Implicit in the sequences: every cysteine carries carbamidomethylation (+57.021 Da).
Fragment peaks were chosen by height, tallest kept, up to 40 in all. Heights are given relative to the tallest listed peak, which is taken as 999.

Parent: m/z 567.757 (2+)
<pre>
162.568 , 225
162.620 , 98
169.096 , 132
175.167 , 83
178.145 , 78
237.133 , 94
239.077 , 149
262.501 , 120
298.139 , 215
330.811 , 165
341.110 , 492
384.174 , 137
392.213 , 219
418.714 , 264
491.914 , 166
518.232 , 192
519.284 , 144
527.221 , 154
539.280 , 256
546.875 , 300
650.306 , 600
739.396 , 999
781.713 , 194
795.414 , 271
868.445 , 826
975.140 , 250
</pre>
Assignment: S(+79.97)VESLFSASK, probable
Molecular formula: C46H76N11O20P
Calculated monoisotopic mass: 1133.5006 Da
Share of listed intensity explained: 41%
Neutral mass: 1133.499 Da
Order not shown by the fragments: S1-V2, S4-L5, S7-K10
Marked peaks: 392.213 y4 | 539.280 y5 | 739.396 y7 | 868.445 y8 | 169.096 b2-H3PO4 | 298.139 b3-H3PO4 | 239.077 a2

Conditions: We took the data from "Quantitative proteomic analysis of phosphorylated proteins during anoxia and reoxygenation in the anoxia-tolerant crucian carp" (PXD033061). Sample source (organism): Carassius carassius. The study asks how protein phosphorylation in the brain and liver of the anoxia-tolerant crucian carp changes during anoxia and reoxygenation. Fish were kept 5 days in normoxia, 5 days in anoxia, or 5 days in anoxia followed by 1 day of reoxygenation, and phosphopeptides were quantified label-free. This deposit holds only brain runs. Sample details: material: brain; extract: phosphopeptides (TiO2 enrichment). Proteins were digested with trypsin. Measured on Q Exactive.